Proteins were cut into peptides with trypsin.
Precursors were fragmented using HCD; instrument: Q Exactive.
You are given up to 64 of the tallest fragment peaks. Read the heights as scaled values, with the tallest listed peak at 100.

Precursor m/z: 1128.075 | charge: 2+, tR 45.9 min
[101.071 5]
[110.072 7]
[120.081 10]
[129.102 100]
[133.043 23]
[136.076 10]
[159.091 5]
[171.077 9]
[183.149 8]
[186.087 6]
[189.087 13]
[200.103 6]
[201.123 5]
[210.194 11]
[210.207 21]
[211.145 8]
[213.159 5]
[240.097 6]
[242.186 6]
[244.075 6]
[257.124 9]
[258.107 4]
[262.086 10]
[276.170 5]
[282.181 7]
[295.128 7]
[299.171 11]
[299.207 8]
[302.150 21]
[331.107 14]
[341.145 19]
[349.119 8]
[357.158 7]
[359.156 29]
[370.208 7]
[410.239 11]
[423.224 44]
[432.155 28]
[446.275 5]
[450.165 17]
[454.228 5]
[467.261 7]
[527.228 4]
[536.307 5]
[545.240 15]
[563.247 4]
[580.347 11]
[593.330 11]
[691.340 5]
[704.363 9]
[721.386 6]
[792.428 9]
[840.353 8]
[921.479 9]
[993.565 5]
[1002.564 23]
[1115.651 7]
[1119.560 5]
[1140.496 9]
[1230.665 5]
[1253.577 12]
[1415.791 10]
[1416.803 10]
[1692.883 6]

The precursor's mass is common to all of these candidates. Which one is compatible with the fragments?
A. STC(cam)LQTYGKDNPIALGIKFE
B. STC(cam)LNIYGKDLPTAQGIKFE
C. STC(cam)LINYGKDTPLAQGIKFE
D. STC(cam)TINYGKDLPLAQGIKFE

(D)

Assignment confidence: confident, 99%
Assigned peaks:
m/z 295.128: y2
m/z 423.224: y3
m/z 536.307: y4
m/z 593.330: y5
m/z 721.386: y6
m/z 792.428: y7
m/z 1002.564: y9
m/z 1115.651: y10
m/z 1230.665: y11
m/z 1415.791: y13
m/z 1692.883: y15
m/z 189.087: b2
m/z 349.119: b3
m/z 450.165: b4
m/z 563.247: b5
m/z 840.353: b7
m/z 1140.496: b10
m/z 1253.577: b11
m/z 704.363: y6-NH3
m/z 171.077: b2-H2O
m/z 331.107: b3-H2O
m/z 432.155: b4-H2O
m/z 545.240: b5-H2O
m/z 1119.560: p-NH3(2+)
m/z 183.149: internal-LP-CO
m/z 186.087: internal-QG
m/z 200.103: internal-AQ
m/z 211.145: internal-LP
m/z 242.186: internal-IK
m/z 244.075: internal-TC(cam)-H2O
m/z 257.124: internal-AQG
m/z 262.086: internal-TC(cam)
m/z 276.170: internal-KF
m/z 282.181: internal-PLA
m/z 299.171: internal-QGI
m/z 299.207: internal-GIK
m/z 370.208: internal-LAQG
m/z 410.239: internal-PLAQ
m/z 446.275: internal-GIKF
m/z 467.261: internal-PLAQG
m/z 580.347: internal-PLAQGI
m/z 101.071: imm(Q)
m/z 120.081: imm(F)
m/z 133.043: imm(C(cam))
m/z 136.076: imm(Y)
m/z 1416.803: y13 M+1